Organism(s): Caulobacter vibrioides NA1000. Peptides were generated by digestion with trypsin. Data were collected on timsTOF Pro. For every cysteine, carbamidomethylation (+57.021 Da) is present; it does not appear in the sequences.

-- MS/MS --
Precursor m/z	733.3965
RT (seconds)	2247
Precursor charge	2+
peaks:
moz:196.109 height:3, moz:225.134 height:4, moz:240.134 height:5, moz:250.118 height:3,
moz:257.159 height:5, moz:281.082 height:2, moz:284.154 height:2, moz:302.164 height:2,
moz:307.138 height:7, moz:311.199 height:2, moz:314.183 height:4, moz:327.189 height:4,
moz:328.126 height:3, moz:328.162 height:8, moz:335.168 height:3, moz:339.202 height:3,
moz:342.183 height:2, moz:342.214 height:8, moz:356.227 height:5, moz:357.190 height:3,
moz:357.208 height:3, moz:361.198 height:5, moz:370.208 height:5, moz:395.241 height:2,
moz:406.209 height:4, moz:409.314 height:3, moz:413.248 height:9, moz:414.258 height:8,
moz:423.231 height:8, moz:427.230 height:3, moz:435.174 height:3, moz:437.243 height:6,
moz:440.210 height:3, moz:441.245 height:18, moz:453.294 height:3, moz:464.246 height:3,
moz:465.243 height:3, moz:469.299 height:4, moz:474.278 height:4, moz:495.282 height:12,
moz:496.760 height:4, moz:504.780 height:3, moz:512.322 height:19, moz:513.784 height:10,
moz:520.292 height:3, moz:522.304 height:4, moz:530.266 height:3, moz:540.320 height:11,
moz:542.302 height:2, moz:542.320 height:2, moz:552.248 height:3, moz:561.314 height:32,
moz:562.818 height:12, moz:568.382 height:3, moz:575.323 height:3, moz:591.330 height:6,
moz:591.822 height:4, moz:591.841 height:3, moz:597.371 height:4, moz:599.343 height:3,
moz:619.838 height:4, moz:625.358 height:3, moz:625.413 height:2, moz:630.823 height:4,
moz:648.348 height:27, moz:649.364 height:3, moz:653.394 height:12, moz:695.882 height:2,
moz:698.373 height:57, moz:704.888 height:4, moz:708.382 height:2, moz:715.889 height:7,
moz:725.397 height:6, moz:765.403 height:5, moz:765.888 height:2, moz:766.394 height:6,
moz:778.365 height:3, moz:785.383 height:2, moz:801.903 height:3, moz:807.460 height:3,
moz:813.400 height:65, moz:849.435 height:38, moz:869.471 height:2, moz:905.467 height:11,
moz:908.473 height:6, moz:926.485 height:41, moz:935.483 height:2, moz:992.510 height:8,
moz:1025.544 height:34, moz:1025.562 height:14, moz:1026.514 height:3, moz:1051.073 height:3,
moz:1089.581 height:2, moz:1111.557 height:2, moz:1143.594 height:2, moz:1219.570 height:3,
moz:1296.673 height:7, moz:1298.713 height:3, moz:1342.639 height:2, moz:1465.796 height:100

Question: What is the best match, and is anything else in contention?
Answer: GLGGGVVLDHSLWR, probability 0.99

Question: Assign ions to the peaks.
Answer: 314.183 a5, 342.183 b5, 361.198 y2, 413.248 a6, 423.231 b6-H2O, 441.245 b6, 465.243 int(VLDH), 474.278 y3, 496.760 b11^2, 512.322 a7, 522.304 b7-H2O, 540.320 b7, 561.314 y4, 562.818 y9^2, 591.330 y10^2, 619.838 y11^2, 648.348 y12^2, 653.394 b8, 695.882 y13-H2O^2, 698.373 y5, 704.888 y13^2, 813.400 y6, 905.467 b10, 908.473 y7-H2O, 926.485 y7, 992.510 b11, 1025.562 y8, 1465.796 prec

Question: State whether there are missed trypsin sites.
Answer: Missed cleavages: none.